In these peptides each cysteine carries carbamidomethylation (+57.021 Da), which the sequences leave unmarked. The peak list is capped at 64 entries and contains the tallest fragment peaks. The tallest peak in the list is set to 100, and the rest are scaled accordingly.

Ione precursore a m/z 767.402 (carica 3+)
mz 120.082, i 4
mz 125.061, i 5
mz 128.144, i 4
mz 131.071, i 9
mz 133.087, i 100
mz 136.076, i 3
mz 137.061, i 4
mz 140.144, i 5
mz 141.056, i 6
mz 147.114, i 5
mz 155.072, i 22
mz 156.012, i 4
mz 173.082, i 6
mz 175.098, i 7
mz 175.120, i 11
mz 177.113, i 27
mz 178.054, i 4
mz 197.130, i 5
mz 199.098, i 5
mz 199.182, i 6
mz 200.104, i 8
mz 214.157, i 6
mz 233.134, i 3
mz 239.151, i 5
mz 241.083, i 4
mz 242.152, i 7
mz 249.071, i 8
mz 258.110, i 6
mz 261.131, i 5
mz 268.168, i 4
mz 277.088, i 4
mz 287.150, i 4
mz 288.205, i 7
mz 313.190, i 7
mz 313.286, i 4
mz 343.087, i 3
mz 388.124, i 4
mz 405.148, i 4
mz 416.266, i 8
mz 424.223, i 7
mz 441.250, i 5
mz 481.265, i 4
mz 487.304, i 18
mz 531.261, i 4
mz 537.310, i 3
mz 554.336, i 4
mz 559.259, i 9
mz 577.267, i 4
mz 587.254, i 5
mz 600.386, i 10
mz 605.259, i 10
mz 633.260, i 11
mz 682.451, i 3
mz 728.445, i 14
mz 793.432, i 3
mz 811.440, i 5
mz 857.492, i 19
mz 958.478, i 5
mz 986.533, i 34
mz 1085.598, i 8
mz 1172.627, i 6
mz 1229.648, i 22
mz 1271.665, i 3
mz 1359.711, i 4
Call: QLAQIQEM[Oxidation]IGSVEEQLAQLR - 99%
Formula: C97H166N28O34S | Calculated mass: 2299.1842 Da | Explained intensity: 38% | Backbone bonds with an ion: 17 of 19 | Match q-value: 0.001 | Protein match: Keratin, type I cytoskeletal 14 (KRT14, P02533) | Residues: 369-388 | Species: Homo sapiens | Precursor neutral mass: 2299.184 Da | Cleavage: one end was not made by the enzyme | Stretches of unproven order: Q1-L2, Q6-E7
Explained peaks: 175.120: y1; 288.205: y2; 416.266: y3; 487.304: y4; 600.386: y5; 728.445: y6; 857.492: y7; 986.533: y8; 1085.598: y9; 1172.627: y10; 1229.648: y11; 242.152: b2; 313.190: b3; 441.250: b4; 554.336: b5; 811.440: b7; 958.478: b8; 424.223: b4-NH3; 537.310: b5-NH3; 793.432: b7-H2O; 214.157: a2; 405.148: int. QEM[Oxidation]

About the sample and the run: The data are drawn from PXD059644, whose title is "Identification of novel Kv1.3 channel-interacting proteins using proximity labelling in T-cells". The sample under study is from Homo sapiens. Conditions of this sample: strain: Jurkat clone E6-1; material: cells; medium: RPMI-1640 with 10% FBS. Proteins were cut into peptides with trypsin. Analysis was carried out on Q Exactive. Charge deconvolution was applied to those fragments whose charge was readable.